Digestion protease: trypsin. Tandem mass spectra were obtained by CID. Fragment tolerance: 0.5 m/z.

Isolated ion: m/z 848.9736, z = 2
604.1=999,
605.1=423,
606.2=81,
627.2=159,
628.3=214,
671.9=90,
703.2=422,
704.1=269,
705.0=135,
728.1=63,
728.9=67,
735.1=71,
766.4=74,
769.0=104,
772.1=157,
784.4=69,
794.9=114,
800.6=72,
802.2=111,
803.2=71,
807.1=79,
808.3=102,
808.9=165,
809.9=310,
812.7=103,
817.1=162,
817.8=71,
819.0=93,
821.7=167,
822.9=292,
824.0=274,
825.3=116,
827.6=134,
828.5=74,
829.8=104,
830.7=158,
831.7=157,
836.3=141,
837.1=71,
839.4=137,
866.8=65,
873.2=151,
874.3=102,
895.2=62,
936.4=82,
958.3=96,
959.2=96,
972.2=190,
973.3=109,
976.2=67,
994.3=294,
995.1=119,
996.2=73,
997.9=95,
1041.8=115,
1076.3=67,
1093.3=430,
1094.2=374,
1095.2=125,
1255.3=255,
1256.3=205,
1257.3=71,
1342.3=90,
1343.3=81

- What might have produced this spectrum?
  LQISPGEVAVVPQGFR
Conf.: firm, 99%

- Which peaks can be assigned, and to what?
  - 604.1: y5
- 605.1: y5 13C
- 628.3: y12(2+)
- 671.9: y13(2+)
- 703.2: y6
- 728.1: y14(2+)
- 802.2: y7
- 803.2: y7 13C
- 807.1: b8-NH3
- 873.2: y8
- 874.3: y8 13C
- 895.2: b9
- 972.2: y9
- 973.3: y9 13C
- 976.2: b10-H2O
- 994.3: b10
- 995.1: b10 13C
- 1076.3: b11-NH3
- 1093.3: b11
- 1094.2: b11 13C
- 1255.3: y12
- 1256.3: y12 13C
- 1342.3: y13
- 1343.3: y13 13C

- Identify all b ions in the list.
  b9, b10 and b11.